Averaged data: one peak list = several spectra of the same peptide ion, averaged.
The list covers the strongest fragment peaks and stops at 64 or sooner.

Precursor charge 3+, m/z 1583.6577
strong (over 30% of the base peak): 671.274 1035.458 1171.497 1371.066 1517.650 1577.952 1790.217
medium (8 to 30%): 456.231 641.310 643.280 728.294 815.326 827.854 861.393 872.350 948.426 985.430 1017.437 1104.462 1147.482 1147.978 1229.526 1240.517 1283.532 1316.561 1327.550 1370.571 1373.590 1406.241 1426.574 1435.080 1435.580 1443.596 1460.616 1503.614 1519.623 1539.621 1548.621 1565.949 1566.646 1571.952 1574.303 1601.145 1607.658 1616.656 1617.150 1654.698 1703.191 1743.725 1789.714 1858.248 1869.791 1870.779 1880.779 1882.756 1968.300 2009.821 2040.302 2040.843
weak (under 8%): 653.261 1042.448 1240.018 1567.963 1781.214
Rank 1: SSSSGQHGSGLGESSGFGHHESSSGQSSSYSQHGSGSGHSSGYGQHGSR (secure)
Modified residues: none; Calculated monoisotopic mass: 4747.9513 Da; Explained intensity: 73%; Bonds covered: 25 of 48; Source protein: Hornerin (HRNR, Q86YZ3); Protein's organism: Homo sapiens; Stretches of unproven order: S1-H7, S14-H19, G25-Q26, S27-Y30, S31-Q32, G38-H39, G42-Y43, G44-Q45, H46-R49
Peak identities: 456.231 -> y4 | 641.310 -> y6 | 861.393 -> y8 | 948.426 -> y9 | 1035.458 -> y10 | 1229.526 -> y12 | 1316.561 -> y13 | 1373.590 -> y14 | 1460.616 -> y15 | 1517.650 -> y16 | 1654.698 -> y17 | 827.854 -> y17++ | 1869.791 -> y19 | 1147.482 -> y23++ | 1240.018 -> y25++ | 1283.532 -> y26++ | 1370.571 -> y28++ | 1435.080 -> y29++ | 1503.614 -> y30++ | 1789.714 -> y36++ | 1882.756 -> y38++ | 671.274 -> b7 | 728.294 -> b8 | 815.326 -> b9 | 872.350 -> b10 | 985.430 -> b11 | 1042.448 -> b12 | 1171.497 -> b13 | 1743.725 -> b19 | 1880.779 -> b20 | 2009.821 -> b21 | 1616.656 -> b33++ | 1017.437 -> y10-H2O | 1443.596 -> y15-NH3 | 1426.574 -> y29-NH3++ | 1781.214 -> y36-NH3++ | 653.261 -> b7-H2O | 1240.517 -> b14-H2O | 1327.550 -> b15-H2O | 1539.621 -> b32-NH3++ | 1607.658 -> b33-H2O++ | 643.280 -> a7 | 1147.978 -> y23++ isotope | 1371.066 -> y28++ isotope | 1435.580 -> y29++ isotope | 1617.150 -> b33++ isotope | 1790.217 -> y36++ isotope | 1870.779 -> y19 isotope

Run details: Organism(s): Homo sapiens. Fragmentation | HCD.